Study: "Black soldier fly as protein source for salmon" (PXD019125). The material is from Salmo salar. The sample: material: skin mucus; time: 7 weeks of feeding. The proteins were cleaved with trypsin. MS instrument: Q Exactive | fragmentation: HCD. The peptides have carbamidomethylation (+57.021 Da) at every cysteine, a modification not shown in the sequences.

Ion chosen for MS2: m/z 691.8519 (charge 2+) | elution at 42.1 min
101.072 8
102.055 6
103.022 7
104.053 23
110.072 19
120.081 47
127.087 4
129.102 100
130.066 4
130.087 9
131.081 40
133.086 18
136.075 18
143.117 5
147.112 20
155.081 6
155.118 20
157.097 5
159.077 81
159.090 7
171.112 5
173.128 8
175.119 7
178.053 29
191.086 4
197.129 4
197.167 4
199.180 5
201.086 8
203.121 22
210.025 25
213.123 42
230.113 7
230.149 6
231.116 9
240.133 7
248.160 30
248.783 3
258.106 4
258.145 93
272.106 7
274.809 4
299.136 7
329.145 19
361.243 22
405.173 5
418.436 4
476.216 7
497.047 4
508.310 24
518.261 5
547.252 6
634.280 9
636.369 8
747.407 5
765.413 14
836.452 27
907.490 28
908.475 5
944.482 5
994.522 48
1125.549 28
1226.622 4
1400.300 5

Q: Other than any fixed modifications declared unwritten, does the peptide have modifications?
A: Nope.

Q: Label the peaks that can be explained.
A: [(147.112, "y1"), (248.160, "y2"), (361.243, "y3"), (508.310, "y4"), (636.369, "y5"), (765.413, "y6"), (836.452, "y7"), (907.490, "y8"), (994.522, "y9"), (1125.549, "y10"), (159.077, "b2"), (258.145, "b3"), (476.216, "b5"), (547.252, "b6"), (129.102, "y1-H2O"), (130.087, "y1-NH3"), (747.407, "y6-H2O"), (240.133, "b3-H2O"), (131.081, "a2"), (230.149, "a3"), (143.117, "int. AV-CO"), (171.112, "int. AV"), (201.086, "int. AE"), (203.121, "int. VM-CO"), (230.113, "int. SAA"), (231.116, "int. VM"), (258.106, "int. EQ"), (329.145, "int. AEQ"), (405.173, "int. EQF"), (518.261, "int. EQFI"), (101.072, "Imm-Q"), (102.055, "Imm-E"), (104.053, "Imm-M"), (120.081, "Imm-F")]

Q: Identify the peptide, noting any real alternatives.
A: SAVMSAAEQFITK
Assignment confidence: 0.99

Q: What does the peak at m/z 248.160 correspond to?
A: m/z 248.160, ion y2, the last 2 residues (TK), charge 1+.

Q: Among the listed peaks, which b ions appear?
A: b2, b3, b5 and b6.

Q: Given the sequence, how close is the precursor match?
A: Theoretical m/z = 691.8529, thus error = -1.4 ppm.

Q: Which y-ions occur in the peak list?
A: y1, y2, y3, y4, y5, y6, y7, y8, y9 and y10.